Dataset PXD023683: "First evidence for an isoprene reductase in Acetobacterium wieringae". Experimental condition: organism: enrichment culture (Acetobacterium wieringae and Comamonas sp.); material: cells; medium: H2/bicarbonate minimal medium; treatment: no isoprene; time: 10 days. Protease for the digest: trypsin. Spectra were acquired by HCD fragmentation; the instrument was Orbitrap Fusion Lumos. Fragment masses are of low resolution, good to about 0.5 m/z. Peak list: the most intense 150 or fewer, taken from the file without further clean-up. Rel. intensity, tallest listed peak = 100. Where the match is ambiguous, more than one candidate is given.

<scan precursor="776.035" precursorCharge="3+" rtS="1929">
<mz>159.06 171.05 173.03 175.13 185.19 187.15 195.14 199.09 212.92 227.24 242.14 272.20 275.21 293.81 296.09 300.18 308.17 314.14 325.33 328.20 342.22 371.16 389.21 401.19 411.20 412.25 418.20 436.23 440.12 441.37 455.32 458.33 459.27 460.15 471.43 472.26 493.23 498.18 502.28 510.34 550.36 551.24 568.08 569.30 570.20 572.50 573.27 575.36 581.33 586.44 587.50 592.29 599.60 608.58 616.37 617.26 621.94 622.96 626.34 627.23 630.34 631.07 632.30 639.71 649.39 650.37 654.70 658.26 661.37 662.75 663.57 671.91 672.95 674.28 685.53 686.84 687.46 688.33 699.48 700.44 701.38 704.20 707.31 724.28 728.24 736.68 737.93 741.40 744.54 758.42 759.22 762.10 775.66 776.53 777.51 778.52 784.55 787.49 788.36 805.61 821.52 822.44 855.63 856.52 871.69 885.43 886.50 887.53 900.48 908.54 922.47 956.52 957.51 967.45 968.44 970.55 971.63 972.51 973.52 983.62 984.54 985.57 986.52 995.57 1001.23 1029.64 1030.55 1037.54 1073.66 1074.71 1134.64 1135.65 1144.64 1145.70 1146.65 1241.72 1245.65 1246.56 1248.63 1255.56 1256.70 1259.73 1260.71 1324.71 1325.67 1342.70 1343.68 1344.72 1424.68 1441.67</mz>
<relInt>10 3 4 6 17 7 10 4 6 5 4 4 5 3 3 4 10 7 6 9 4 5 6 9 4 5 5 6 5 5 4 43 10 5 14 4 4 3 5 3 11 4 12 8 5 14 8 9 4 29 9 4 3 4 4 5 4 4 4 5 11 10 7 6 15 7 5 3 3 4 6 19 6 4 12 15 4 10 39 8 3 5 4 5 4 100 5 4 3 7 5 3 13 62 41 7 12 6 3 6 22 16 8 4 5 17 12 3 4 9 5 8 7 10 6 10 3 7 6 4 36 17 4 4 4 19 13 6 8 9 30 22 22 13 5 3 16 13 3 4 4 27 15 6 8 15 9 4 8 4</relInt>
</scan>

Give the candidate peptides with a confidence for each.
GHIQNVGDYPTDGSWIQGPER [firm]

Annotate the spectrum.
159.06 immonium W
175.13 y1
195.14 b2
308.17 b3
401.19 y3
436.23 b4
458.33 y4
459.27 y4 isotope
550.36 b5
551.24 b5 isotope
586.44 y5
587.50 y5 isotope
649.39 b6 or b12++
671.91 y12++
699.48 y6
700.44 y6 isotope
821.52 b8
885.43 y7
886.50 y7 isotope
956.52 a9
967.45 b9-NH3
968.44 b9-NH3 isotope
972.51 y8
984.54 b9
985.57 b9 isotope
1029.64 y9
1030.55 y9 isotope
1144.64 y10
1145.70 y10 isotope
1245.65 y11
1246.56 y11 isotope
1325.67 y12-NH3
1342.70 y12
1343.68 y12 isotope
1424.68 b14-NH3
1441.67 b14

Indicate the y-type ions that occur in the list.
y1, y3, y4, y5, y6, y7, y8, y9, y10, y11 and y12.

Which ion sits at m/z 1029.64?
The peak at m/z 1029.64 is y9: the last 9 residues (GSWIQGPER), charge 1+.

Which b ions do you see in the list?
b2, b3, b4, b5, b8, b9 and b14.